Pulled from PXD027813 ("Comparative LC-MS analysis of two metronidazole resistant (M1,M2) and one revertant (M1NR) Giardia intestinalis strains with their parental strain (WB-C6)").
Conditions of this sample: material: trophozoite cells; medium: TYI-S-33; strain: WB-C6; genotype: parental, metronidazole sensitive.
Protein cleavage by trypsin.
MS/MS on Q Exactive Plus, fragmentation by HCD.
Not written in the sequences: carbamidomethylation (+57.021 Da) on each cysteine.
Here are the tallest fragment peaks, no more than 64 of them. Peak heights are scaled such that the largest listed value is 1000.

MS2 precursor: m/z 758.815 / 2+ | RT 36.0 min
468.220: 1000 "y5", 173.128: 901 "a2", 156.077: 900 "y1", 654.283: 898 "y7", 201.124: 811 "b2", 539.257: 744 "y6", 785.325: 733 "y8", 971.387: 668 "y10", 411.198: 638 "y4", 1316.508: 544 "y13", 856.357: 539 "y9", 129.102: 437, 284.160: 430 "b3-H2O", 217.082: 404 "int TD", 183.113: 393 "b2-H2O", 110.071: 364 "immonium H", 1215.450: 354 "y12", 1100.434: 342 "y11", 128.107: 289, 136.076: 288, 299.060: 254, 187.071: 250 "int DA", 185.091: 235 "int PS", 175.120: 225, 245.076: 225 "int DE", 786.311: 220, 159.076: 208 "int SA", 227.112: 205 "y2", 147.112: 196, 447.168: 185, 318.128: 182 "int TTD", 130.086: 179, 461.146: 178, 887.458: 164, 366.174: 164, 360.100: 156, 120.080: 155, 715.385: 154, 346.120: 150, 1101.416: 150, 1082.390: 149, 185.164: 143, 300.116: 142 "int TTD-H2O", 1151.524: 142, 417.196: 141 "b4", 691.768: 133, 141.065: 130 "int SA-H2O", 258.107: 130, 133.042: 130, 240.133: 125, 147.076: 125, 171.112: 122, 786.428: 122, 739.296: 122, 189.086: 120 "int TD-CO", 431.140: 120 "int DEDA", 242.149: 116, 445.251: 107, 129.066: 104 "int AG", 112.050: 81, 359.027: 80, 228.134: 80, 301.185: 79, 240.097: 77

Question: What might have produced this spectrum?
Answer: VTTDEDAMDAGPSAH (firm, 99%)

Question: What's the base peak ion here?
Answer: You are looking at y5 at m/z 468.220, which corresponds to the last 5 residues (GPSAH), charge 1+.

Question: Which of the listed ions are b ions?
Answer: b2 and b4.

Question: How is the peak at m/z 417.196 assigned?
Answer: The ion observed at m/z 417.196 is b4. It represents the first 4 residues (VTTD), charge 1+.

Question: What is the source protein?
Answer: Uncharacterized protein (GL50803_0090665, A0A644FBJ4, Giardia intestinalis), residues 917 to 931.